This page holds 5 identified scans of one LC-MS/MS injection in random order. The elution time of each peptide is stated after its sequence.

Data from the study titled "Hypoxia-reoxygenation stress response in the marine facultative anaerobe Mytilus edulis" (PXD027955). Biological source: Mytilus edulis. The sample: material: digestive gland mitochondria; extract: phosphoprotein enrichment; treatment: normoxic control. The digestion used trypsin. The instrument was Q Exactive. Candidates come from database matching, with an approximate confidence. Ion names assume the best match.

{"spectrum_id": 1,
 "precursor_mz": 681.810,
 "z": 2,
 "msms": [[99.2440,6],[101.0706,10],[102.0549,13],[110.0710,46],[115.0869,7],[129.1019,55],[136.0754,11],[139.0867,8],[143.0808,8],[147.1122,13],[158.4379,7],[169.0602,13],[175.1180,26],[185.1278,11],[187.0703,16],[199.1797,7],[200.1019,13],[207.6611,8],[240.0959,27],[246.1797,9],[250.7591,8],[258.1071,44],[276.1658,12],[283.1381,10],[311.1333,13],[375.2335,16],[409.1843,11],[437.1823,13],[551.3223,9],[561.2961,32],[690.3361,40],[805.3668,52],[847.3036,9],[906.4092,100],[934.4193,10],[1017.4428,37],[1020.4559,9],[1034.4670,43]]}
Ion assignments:
175.1180: y1
276.1658: y2
375.2335: y3
561.2961: y5
690.3361: y6
805.3668: y7
906.4092: y8
1034.4670: y9
187.0703: b2
258.1071: b3
1017.4428: y9-17
169.0602: b2-18
240.0959: b3-18
311.1333: b4-18
102.0549: a1
115.0869: int(AA-28)
143.0808: int(AA)
200.1019: int(AQ)
101.0706: immonium Q
Hits: {"EGAAQTDEADVTR": 0.99}
Elution time: 31.3 minutes

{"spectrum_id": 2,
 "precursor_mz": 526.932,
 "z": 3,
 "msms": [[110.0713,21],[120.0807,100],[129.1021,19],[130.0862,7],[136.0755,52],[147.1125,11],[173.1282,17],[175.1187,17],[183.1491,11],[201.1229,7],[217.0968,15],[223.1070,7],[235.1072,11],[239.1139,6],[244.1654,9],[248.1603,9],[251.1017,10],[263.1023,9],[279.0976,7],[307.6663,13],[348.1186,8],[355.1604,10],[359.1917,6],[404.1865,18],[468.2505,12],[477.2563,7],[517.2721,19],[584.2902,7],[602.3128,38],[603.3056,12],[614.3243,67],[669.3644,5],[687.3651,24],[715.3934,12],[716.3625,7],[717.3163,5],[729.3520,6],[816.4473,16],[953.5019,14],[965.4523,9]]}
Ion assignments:
147.1125: y1
248.1603: y2
602.3128: y5
715.3934: y6
816.4473: y7
953.5019: y8
477.2563: y8^2+
716.3625: y12^2+
263.1023: b2
129.1021: y1-18
130.0862: y1-17
359.1917: y3-17
468.2505: y8-18^2+
235.1072: a2
223.1070: int(SY-28)
239.1139: int(HT)
251.1017: int(SY)
355.1604: int(PEQ)
110.0713: immonium H
120.0807: immonium F
136.0755: immonium Y
Hits: {"FDSYLHTLPEQTK": 0.99}
Elution time: 70.8 minutes

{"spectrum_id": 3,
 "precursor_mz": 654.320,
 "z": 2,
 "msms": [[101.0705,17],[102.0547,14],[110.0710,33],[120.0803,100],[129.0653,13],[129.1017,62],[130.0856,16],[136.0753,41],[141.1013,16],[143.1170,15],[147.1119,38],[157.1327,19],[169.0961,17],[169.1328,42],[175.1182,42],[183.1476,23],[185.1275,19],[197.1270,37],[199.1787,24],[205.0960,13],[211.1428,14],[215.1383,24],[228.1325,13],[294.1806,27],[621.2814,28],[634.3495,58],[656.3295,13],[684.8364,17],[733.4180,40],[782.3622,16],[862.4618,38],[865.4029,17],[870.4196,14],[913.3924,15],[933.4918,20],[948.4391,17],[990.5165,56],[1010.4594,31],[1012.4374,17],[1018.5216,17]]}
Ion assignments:
147.1119: y1
294.1806: y2
621.2814: y5
865.4029: y7
1012.4374: y8
197.1270: b2
129.1017: y1-18
130.0856: y1-17
948.4391: y8-64
169.1328: a2
120.0803: immonium F
Hits: {"VPVM(ox)LMPDDFK": 0.98}
Elution time: 90.7 minutes

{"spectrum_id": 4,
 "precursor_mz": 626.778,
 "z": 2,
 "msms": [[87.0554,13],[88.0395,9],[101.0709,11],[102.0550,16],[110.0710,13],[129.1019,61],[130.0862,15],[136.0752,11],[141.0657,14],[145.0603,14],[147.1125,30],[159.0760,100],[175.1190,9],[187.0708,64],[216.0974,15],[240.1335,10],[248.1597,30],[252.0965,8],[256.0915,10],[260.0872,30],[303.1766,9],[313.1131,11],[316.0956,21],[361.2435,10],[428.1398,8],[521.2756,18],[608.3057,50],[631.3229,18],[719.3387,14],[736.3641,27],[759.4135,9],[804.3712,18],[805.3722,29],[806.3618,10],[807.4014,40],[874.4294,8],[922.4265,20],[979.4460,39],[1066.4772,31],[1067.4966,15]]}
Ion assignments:
147.1125: y1
248.1597: y2
361.2435: y3
521.2756: y4
608.3057: y5
736.3641: y6
807.4014: y7
922.4265: y8
979.4460: y9
1066.4772: y10
187.0708: b2
129.1019: y1-18
130.0862: y1-17
719.3387: y6-17
256.0915: b3-18
313.1131: b4-18
428.1398: b5-18
88.0395: a1
159.0760: a2
145.0603: int(SG)
216.0974: int(QS)
260.0872: int(SGD)
101.0709: immonium Q
Hits: {"DASGDAQSC(cam)ITK": 0.99}
Elution time: 35.5 minutes

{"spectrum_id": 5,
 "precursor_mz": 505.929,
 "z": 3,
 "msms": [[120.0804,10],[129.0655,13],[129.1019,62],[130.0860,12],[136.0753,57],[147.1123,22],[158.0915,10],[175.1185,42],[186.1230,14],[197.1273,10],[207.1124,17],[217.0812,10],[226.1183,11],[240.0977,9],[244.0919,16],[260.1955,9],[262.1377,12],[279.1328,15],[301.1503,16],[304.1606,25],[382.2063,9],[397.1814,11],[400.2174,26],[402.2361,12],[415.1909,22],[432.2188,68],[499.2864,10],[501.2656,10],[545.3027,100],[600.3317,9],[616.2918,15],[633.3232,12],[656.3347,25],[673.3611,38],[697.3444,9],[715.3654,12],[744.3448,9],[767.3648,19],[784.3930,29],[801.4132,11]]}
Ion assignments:
175.1185: y1
304.1606: y2
432.2188: y3
545.3027: y4
673.3611: y5
801.4132: y6
616.2918: y10^2+
400.2174: b4
499.2864: b5
600.3317: b6
715.3654: b7
158.0915: y1-17
415.1909: y3-17
656.3347: y5-17
784.3930: y6-17
382.2063: b4-18
697.3444: b7-18
129.1019: a2
186.1230: int(GK)
217.0812: int(TD)
244.0919: int(DQ)
301.1503: int(GKD)
Hits: {"VGKDVTDQQLQER": 0.99}
Elution time: 33.6 minutes